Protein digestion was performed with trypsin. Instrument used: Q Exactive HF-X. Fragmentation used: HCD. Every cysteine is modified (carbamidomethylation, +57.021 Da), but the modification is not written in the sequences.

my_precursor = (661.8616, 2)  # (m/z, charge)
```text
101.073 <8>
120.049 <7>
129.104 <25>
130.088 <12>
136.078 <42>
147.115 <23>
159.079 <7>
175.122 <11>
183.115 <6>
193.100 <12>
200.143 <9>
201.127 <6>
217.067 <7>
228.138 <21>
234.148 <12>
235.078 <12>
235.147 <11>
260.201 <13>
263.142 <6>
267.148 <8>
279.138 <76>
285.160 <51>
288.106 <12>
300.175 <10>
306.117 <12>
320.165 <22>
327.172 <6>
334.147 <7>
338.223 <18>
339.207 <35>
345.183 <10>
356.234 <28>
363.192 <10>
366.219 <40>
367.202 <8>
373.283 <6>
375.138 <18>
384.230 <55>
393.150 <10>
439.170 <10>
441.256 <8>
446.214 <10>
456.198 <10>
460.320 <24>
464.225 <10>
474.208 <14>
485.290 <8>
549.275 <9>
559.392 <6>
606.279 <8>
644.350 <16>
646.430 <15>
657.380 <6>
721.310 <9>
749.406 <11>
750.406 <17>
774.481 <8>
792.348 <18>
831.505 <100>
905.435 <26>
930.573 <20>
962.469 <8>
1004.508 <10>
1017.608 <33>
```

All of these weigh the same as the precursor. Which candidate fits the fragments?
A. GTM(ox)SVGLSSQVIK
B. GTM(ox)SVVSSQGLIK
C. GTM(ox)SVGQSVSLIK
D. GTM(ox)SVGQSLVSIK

Chosen: C (GTM(ox)SVGQSVSLIK). b and y ion matches: 9 for A, 9 for B, 12 for C and 10 for D.

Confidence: confident
Fragment matches: {"y(8)": 831.51, "internal VGQ": 285.16, "y(10)": 1017.61, "y(1)-H2O": 129.10, "y(4)": 460.32, "y(1)": 147.12, "y(9)": 930.57, "b(4)-H2O": 375.14, "b(5)-H2O": 474.21, "y(2)": 260.20, "b(3)": 306.12, "y(1)-NH3": 130.09, "b(3)-H2O": 288.11, "b(4)": 393.15, "y(7)": 774.48, "imm. Q": 101.07, "b(2)": 159.08, "internal M(ox)SV": 334.15, "y(3)": 373.28, "y(5)": 559.39}
Probable co-eluting peptide: GVYVLADSGEGEK, 2+, precursor 662.34. Ions: b(3) 320.17, y(6) 606.28, y(7) 721.31, y(8) 792.35, y(9) 905.44, y(10) 1004.51